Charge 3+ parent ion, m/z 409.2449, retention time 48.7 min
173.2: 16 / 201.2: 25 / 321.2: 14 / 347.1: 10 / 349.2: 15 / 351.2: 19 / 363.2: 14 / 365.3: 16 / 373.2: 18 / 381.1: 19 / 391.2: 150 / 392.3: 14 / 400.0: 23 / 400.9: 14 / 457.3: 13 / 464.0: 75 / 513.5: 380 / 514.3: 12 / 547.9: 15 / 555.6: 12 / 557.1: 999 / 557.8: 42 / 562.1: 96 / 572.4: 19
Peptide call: ISVLIKDFYK
ID confidence: 0.99
Modifications: none
Chemical formula: C60H96N12O15
Monoisotopic mass: 1224.7118 Da
Mass error: +0.9 ppm
Bond coverage: 3 of 9
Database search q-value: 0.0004
Precursor neutral mass: 1224.713 Da
Residues whose order the peaks leave open: L4-K10
Marked peaks: y7++ (464.0), y8++ (513.5), y9++ (557.1), b2 (201.2)

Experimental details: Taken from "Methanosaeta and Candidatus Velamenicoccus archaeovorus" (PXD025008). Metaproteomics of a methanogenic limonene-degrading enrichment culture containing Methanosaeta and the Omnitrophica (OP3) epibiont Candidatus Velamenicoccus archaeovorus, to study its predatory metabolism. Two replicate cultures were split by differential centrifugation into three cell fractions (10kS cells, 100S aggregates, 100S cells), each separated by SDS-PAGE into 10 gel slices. Experimental condition: run type: fraction series; organism: Methanosaeta and Candidatus Velamenicoccus archaeovorus (enrichment culture); material: cells; medium: methanogenic medium with limonene as carbon source; extract: 10 000 S pellet (10kS cells); fraction: gel slice 02. The digesting enzyme was trypsin. Instrument: LTQ Orbitrap Velos, CID. Fragment m/z values are accurate only to about 0.5.